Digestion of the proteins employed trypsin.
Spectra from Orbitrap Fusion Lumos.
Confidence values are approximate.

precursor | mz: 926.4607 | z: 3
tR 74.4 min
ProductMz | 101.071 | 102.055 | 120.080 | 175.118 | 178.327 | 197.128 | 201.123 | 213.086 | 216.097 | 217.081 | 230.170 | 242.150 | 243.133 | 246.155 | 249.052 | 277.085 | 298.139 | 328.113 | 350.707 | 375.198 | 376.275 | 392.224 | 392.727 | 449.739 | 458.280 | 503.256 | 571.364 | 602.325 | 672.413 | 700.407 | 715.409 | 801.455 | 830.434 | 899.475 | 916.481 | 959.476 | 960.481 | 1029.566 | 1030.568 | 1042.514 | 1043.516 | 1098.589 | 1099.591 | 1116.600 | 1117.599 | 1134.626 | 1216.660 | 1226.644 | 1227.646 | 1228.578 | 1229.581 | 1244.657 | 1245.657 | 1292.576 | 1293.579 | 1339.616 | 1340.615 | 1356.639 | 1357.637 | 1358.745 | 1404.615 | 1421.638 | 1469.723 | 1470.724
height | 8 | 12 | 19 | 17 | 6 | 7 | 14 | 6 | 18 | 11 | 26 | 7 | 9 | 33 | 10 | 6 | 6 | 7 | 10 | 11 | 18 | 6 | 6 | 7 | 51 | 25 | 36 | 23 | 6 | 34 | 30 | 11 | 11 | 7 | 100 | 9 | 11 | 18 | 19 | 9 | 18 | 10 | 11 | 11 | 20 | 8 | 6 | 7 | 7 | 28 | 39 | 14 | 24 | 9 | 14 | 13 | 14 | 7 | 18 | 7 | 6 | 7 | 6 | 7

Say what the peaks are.
y1+ +R at 175.12 | y2+ +A at 246.16 | y3+ +E at 375.20 | y4+ +Q at 503.26 | y5+ +V at 602.33 | y6+ +I at 715.41 | y7+ +D at 830.43 | y8+ +E at 959.48 | y11+ +GEM(ox) at 1292.58 | b1+ +(tmt)-K(succ) at 458.28 | b2+ +L at 571.36 | b3+ +E at 700.41 | b3++ at 350.71 | b4+ +T at 801.46 | b5+ +D at 916.48 | b6+ +I at 1029.57 | b7+ +S at 1116.60 | b8+ +Q at 1244.66 | y9-CH4SO+ at 1042.51 | y11-CH4SO+ at 1228.58 | y12-CH4SO+ at 1356.64 | y13-CH4SO+ at 1469.72 | b4-H2O++ at 392.22 | b5-H2O++ at 449.74 | b7-H2O+ at 1098.59 | b8-H2O+ at 1226.64 | a3+ at 672.41 | a8+ at 1216.66 | int(IS) at 201.12 | int(SQ) at 216.10 | int(TD) at 217.08 | int(QI) at 242.15 | int(LE) at 243.13 | int(EM(ox)) at 277.09 | imm Q at 101.07 | imm E at 102.06 | tag ion at 230.17 | y8+ isotope at 960.48 | b6+ isotope at 1030.57 | b7-H2O+ isotope at 1099.59 | b8-H2O+ isotope at 1227.65 | y11-CH4SO+ isotope at 1229.58 | y11+ isotope at 1293.58 | y13-CH4SO+ isotope at 1470.72

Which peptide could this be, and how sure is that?
* (tmt)-K(succ)LETDISQIQGEM(ox)EDIVQEAR | fairly high, 90%

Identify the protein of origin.
Myosin-2 (Myh2, G3UW82), residues 1736 to 1756; the same sequence is also encoded elsewhere (other genes: 2).

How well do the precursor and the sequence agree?
The m/z calculates to 926.4619, so the error is -1.3 ppm.

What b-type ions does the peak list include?
b1, b2, b3, b4, b5, b6, b7 and b8.